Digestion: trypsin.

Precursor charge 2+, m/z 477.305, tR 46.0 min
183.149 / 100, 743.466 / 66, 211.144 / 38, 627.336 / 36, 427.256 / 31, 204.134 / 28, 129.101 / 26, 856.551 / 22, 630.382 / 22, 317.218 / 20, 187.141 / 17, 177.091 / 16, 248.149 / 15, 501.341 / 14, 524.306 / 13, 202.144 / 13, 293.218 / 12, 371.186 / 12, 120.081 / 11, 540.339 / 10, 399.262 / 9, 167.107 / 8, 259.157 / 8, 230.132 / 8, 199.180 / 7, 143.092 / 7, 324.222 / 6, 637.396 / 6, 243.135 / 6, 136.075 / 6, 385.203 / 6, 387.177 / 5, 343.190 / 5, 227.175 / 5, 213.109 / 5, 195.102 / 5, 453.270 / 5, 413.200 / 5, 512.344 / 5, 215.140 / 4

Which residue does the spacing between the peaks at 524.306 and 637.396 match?
The spacing of 113.090 matches leucine or isoleucine (L/I), whose residue mass is 113.084.

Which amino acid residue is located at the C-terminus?
K, lysine.

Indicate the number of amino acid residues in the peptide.
9 residues in total.

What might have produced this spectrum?
PIIEALIGK
Confidence in the match: 99%

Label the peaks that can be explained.
mz,ion
129.101,y1-18
183.149,a2
199.180,internal II-28
204.134,y2
211.144,b2
215.140,internal IE-28
227.175,internal II
243.135,internal IE
317.218,y3
427.256,internal IIEA
453.270,b4
501.341,y5
524.306,b5
630.382,y6
637.396,b6
743.466,y7
856.551,y8

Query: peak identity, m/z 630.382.
m/z 630.382 corresponds to y6, i.e. the last 6 residues (EALIGK), charge 1+.

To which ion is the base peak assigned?
The ion observed at m/z 183.149 is a2. It represents the first 2 residues (PI), charge 1+, minus CO.

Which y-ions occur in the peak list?
y2, y3, y5, y6, y7 and y8.

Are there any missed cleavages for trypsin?
None present.